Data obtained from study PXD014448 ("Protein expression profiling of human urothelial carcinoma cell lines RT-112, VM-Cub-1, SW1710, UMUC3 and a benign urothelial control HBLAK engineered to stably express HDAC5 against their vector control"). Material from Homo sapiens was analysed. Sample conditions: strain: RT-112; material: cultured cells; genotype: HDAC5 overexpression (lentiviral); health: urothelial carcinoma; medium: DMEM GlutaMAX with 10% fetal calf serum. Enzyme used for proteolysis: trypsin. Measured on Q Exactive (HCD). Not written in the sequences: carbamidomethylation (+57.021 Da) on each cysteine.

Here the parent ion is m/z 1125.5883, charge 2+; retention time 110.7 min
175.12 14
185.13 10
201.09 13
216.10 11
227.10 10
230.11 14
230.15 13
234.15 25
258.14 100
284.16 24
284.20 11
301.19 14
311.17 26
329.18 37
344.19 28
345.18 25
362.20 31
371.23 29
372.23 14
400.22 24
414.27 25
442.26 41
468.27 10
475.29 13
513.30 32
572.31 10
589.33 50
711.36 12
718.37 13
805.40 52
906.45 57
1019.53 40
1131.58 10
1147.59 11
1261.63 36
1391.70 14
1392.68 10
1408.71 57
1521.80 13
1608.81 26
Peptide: SGILAAESIFNQLTSENLQSK [99%]
Mods: none
Backbone bonds with an ion: 17 of 20
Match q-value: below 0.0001
From protein: Electron transfer flavoprotein-ubiquinone oxidoreductase, mitochondrial (ETFDH, Q16134)
Residues: 406-426
Residues the ladder does not order: S1-I3, S20-K21
Annotation: int(LA) at 185.13, int(AE) at 201.09, int(QS) at 216.10, a3 at 230.15, y2 at 234.15, b3 at 258.14, int(GIL) at 284.20, int(LQS-H2O) at 311.17, int(LQS) at 329.18, y3-H2O at 344.19, y3-NH3 at 345.18, y3 at 362.20, b4 at 371.23, a5 at 414.27, b5 at 442.26, y4 at 475.29, b6 at 513.30, y5-NH3 at 572.31, y5 at 589.33, b8-H2O at 711.36, y6 at 718.37, y7 at 805.40, y8 at 906.45, y9 at 1019.53, y10 at 1147.59, y11 at 1261.63, y12-NH3 at 1391.70, y12 at 1408.71, y13 at 1521.80, y14 at 1608.81